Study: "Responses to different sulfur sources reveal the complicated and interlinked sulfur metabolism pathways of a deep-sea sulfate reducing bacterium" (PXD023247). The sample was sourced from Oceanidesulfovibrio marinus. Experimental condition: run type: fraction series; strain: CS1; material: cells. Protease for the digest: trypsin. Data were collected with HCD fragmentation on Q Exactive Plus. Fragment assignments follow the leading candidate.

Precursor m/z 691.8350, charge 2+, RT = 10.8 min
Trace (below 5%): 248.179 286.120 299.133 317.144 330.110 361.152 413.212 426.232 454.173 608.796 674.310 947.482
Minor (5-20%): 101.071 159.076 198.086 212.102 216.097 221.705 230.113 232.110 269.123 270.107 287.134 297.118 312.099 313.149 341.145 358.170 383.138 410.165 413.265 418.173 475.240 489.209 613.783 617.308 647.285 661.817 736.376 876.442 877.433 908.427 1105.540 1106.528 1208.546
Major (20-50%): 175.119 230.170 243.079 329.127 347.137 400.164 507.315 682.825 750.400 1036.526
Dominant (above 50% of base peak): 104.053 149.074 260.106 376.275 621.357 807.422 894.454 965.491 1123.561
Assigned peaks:
376.28	y(1)
507.32	y(2)
621.36	y(3)
750.40	y(4)
807.42	y(5)
894.45	y(6)
965.49	y(7)
1036.53	y(8)
1123.56	y(9)
260.11	b(2)
347.14	b(3)
418.17	b(4)
489.21	b(5)
876.44	y(6)-H2O
877.43	y(6)-NH3
947.48	y(7)-H2O
1105.54	y(9)-H2O
1106.53	y(9)-NH3
617.31	y(10)-H2O++
243.08	b(2)-NH3
329.13	b(3)-H2O
330.11	b(3)-NH3
400.16	b(4)-H2O
232.11	a(2)
682.83	prec-H2O++
159.08	SA internal
198.09	QS-H2O internal
212.10	SAA-H2O internal
216.10	QS internal
230.11	SAA internal
269.12	QSA-H2O internal
287.13	QSA internal
317.14	SAAS internal
358.17	QSAA internal
101.07	Imm-Q
104.05	Imm-M
230.17	intact tag
Rank 1: MQSAASGENMK[+229.1629] (confidence 99%)
Mods: a TMT 6/10/11-plex tag on K11; Chemical formula: C52[13C]4H96N15[15N]O20S2; Calculated monoisotopic mass: 1381.6533 Da; Precursor mass error: +1.6 ppm; Share of listed intensity explained: 78%; From protein: sulfate adenylyltransferase (sat, A0A6P1ZKR7); Position in protein: 418-428; Taxon: Oceanidesulfovibrio marinus; Measured neutral mass: 1381.655 Da; Residues the ladder does not order: M1-Q2